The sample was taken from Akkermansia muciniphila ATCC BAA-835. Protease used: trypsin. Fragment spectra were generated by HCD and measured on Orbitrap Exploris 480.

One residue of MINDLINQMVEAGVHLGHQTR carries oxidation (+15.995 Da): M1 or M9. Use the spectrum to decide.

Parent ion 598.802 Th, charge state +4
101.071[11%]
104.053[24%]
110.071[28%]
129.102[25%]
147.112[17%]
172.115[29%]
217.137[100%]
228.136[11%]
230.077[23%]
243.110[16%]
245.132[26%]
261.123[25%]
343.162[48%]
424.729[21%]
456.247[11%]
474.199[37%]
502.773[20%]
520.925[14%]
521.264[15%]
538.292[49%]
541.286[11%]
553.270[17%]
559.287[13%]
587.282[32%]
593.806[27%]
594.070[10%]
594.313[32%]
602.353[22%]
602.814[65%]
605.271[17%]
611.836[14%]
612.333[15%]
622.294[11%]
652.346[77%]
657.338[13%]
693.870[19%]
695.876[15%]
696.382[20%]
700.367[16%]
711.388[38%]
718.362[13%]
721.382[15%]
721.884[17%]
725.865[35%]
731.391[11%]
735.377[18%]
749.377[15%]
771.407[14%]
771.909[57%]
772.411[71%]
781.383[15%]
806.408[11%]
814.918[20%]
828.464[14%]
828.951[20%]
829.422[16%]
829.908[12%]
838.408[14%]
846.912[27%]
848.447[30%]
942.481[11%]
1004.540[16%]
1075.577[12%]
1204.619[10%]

Site: M9. Peptide: MINDLINQM(+15.99)VEAGVHLGHQTR. Agreement with b4 at 474.199, b5 at 587.282 and y13 2+ at 725.865 is found for M9 but not for M1.

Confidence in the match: 0.99
Fragment matches:
mz,ion
101.071,immonium Q
104.053,immonium M
110.071,immonium H
217.137,a2
228.136,int IN
230.077,int ND
243.110,int NQ
245.132,b2
343.162,int IND
424.729,y7 2+
456.247,int INDL
474.199,b4
502.773,y9 2+
538.292,y10 2+
541.286,y4
559.287,a5
587.282,b5
593.806,y11-H2O 2+
594.313,y11-H2O 2+ iso1
602.814,y11 2+
652.346,y12 2+
693.870,y13-CH4SO 2+
700.367,b6
711.388,y6
725.865,y13 2+
781.383,y14-NH3 2+
814.918,y15-CH4SO 2+
838.408,y15-NH3 2+
846.912,y15 2+
848.447,y7
942.481,b8
1004.540,y9
1075.577,y10
1204.619,y11